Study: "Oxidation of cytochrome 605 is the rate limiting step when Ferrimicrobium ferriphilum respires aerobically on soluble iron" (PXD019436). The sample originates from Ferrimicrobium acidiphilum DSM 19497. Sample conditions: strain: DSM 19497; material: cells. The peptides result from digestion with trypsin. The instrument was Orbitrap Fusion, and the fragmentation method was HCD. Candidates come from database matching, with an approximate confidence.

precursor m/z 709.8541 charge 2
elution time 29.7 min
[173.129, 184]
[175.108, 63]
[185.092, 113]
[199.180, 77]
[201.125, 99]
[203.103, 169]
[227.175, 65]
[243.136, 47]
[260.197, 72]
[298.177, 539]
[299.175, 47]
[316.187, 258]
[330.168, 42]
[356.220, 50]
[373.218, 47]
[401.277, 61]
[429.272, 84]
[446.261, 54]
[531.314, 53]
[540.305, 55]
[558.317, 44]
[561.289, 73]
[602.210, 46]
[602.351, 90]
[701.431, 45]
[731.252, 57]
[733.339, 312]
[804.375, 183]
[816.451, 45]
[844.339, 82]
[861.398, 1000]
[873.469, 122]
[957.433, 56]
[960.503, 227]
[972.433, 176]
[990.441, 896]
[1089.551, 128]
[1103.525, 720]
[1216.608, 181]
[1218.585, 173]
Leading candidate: TTIIEGAGDDADIK (near certain, 99%)
PTMs: none
Elemental formula: C59H99N15O25
Calculated monoisotopic mass: 1417.6937 Da
Bond coverage: 9 of 13
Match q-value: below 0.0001
Source protein: Chaperonin GroEL (groL2, A0A0D8FWT3)
Precursor neutral mass: 1417.694 Da
Peptide ends: one end was not made by the enzyme
Peak assignments: 861.398 -> y9; 990.441 -> y10; 1103.525 -> y11; 298.177 -> b3-H2O; 733.339 -> y7; 316.187 -> b3; 804.375 -> y8; 1216.608 -> y12; 972.433 -> y10-H2O; 203.103 -> b2; 185.092 -> b2-H2O; 429.272 -> b4; 199.180 -> internal II-CO; 561.289 -> y5; 260.197 -> y2; 227.175 -> internal II; 175.108 -> a2; 401.277 -> a4; 540.305 -> b5-H2O; 446.261 -> y4; 356.220 -> internal IIE; 243.136 -> internal IE; 558.317 -> b5